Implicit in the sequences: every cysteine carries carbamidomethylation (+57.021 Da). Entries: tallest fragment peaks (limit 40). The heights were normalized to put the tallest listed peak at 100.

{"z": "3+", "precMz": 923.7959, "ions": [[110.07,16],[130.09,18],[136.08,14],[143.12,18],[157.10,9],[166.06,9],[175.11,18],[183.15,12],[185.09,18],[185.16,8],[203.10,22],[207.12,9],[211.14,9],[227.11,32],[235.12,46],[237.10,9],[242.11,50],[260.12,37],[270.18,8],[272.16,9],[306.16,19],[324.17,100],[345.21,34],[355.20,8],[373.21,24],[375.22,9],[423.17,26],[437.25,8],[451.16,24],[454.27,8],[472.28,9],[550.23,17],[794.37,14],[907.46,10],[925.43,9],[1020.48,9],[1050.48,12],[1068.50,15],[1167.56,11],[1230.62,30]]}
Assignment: TTGIVLDSGDGVSHTVPIYEGYALPHA (probable)
Modifications: none
Calculated mass: 2768.3657 Da
Matched intensity: 73%
Cleavages seen: 9 of 26
Peptide ends: one end was not made by the enzyme
What each peak is: 227.11 = y2; 324.17 = y3; 437.25 = y4; 1020.48 = y9; 1230.62 = y11; 203.10 = b2; 260.12 = b3; 373.21 = b4; 472.28 = b5; 306.16 = y3-H2O; 185.09 = b2-H2O; 242.11 = b3-H2O; 355.20 = b4-H2O; 454.27 = b5-H2O; 175.11 = a2; 345.21 = a4; 157.10 = internal GV; 183.15 = internal PI-CO; 207.12 = internal PH-CO; 211.14 = internal PI; 235.12 = internal PH; 270.18 = internal GIV; 272.16 = internal TGI; 110.07 = immonium H; 136.08 = immonium Y

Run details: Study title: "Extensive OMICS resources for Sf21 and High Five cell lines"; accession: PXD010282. Species listed for the study: Spodoptera frugiperda and Trichoplusia ni. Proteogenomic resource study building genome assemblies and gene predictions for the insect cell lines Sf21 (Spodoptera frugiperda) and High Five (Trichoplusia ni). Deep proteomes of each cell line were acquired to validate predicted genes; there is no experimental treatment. Sample details: strain: Sf21; material: cells; extract: tryptic peptides, high pH reversed-phase prefractionated; method: MaxQuant Andromeda peak list, HCD FTMS. Cleavage enzyme: trypsin. The peak lists were processed by MaxQuant, which moves fragments of known charge to their 1+ m/z.